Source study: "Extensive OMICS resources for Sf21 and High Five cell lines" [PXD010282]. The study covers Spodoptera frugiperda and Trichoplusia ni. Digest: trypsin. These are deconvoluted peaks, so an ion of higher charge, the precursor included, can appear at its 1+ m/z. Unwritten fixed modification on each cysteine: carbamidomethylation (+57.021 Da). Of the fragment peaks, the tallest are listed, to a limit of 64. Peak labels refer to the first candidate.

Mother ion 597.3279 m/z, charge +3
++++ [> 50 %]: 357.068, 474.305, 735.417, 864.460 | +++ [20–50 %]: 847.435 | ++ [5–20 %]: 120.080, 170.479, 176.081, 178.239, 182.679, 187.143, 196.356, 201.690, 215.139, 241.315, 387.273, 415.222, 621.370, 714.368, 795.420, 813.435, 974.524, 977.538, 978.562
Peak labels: imm. F = 120.080 | a2+ = 187.143 | b2+ = 215.139 | y3+ = 387.273 | b4+ = 415.222 | y4+ = 474.305 | y5+ = 621.370 | b7+ = 714.368 | y6+ = 735.417 | b8-H2O+ = 795.420 | b8+ = 813.435 | y7-NH3+ = 847.435 | y7+ = 864.460 | y8+ = 977.538
Top hit: LTEAIGEVIENFSLVR, 99%
Modified residues: none
Elemental formula: C80H132N20O26
Calculated mass: 1788.9622 Da
Mass error: -0.2 ppm
Share of listed intensity explained: 71%
Backbone bonds with an ion: 9 of 15
Protein: GPN-loop GTPase 3 (LOC113503196, A0A7E5WL52)
Position in protein: 215-230
Order not shown by the fragments: L1-T2, E3-A4, I5-E7, L14-R16